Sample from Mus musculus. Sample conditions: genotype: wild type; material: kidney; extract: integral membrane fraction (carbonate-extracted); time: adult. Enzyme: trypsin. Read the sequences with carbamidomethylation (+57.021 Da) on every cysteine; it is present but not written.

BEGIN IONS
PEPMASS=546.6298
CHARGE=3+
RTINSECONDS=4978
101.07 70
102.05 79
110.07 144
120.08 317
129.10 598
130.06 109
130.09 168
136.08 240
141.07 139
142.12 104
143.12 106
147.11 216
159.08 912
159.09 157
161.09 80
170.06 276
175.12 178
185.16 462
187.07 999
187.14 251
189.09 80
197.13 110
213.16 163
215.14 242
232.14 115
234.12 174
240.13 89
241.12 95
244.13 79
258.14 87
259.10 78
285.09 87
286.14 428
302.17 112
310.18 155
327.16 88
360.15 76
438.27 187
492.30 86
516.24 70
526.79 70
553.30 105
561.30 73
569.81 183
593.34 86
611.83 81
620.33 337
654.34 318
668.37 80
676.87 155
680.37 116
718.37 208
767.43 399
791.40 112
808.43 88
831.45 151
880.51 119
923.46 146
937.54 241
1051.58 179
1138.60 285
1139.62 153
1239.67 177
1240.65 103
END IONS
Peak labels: {"147.11": "y(1) +K", "310.18": "y(2) +Y", "438.27": "y(3) +K", "553.30": "y(4) +D", "654.34": "y(5) +T", "767.43": "y(6) +L", "880.51": "y(7) +L", "937.54": "y(8) +G", "1051.58": "y(9) +N", "1138.60": "y(10) +S", "569.81": "y(10)++", "1239.67": "y(11) +T", "620.33": "y(11)++", "676.87": "y(12)++ +I", "187.07": "b(2) +DA", "286.14": "b(3) +V", "129.10": "y(1)-H2O", "130.09": "y(1)-NH3", "561.30": "y(10)-NH3++", "611.83": "y(11)-NH3++", "668.37": "y(12)-NH3++", "159.08": "a(2)", "258.14": "a(3)", "161.09": "int. TS-CO", "185.16": "int. VI-CO", "187.14": "int. IT-CO", "189.09": "int. TS", "197.13": "int. IT-H2O", "213.16": "int. VI", "215.14": "int. IT", "244.13": "int. DK", "259.10": "int. SNG", "360.15": "int. TSNG", "136.08": "immonium Y"}
Proposed peptides:
#1 DAVITSNGLLTDKYK (confidence 0.99)
Error: +0.2 ppm; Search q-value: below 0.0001; Protein: Alpha-aminoadipic semialdehyde synthase, mitochondrial (Aass, Q99K67); Residues: 446-460; Protein's organism: Mus musculus; Residues the ladder does not order: D1-A2